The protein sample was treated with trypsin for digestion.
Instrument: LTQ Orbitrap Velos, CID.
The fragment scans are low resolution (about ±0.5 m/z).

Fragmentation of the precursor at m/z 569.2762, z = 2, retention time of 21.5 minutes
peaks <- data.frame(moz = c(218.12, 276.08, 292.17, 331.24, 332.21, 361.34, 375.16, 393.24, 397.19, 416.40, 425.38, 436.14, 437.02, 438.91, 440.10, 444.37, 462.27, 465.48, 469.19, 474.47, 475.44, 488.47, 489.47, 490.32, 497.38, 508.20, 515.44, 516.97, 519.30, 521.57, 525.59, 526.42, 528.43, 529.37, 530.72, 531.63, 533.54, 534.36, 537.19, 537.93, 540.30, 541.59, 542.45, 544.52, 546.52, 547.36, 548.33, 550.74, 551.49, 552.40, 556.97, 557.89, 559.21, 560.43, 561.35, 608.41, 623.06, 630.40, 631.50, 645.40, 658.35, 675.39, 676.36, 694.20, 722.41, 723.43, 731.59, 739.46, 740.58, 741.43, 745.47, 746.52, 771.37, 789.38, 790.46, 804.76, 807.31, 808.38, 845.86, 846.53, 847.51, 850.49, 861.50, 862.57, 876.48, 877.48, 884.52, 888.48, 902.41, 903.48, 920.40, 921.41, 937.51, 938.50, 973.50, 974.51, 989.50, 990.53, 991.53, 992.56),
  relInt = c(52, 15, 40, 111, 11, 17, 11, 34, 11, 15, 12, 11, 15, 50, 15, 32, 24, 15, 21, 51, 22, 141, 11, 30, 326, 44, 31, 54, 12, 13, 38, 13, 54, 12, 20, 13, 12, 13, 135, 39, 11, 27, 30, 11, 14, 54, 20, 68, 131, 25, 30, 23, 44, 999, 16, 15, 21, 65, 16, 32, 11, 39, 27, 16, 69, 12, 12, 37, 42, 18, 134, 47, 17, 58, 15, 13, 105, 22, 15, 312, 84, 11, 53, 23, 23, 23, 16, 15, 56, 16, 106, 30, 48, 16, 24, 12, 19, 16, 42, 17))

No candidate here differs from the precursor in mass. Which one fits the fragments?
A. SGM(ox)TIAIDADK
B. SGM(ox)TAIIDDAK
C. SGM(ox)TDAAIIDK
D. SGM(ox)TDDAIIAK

Candidate D. Looking at matched b and y ions, we get 9 for A, 10 for B, 13 for C and 17 for D.

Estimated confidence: 99%
Identified fragments: y2+ 218.12, b3+ 292.17, y3+ 331.24, b4+ 393.24, y4+ 444.37, y9-H2O++ 488.47, y9++ 497.38, b5+ 508.20, y5+ 515.44, p-H2O++ 560.43, y6+ 630.40, y6+ isotope 631.50, y7+ 745.47, y7+ isotope 746.52, b8-H2O+ 789.38, b8-H2O+ isotope 790.46, b8+ 807.31, b8+ isotope 808.38, y8+ 846.53, y8+ isotope 847.51, b9-H2O+ 902.41, b9-H2O+ isotope 903.48, b9+ 920.40, b9+ isotope 921.41, b10-H2O+ 973.50, b10-H2O+ isotope 974.51, b10+ 991.53, b10+ isotope 992.56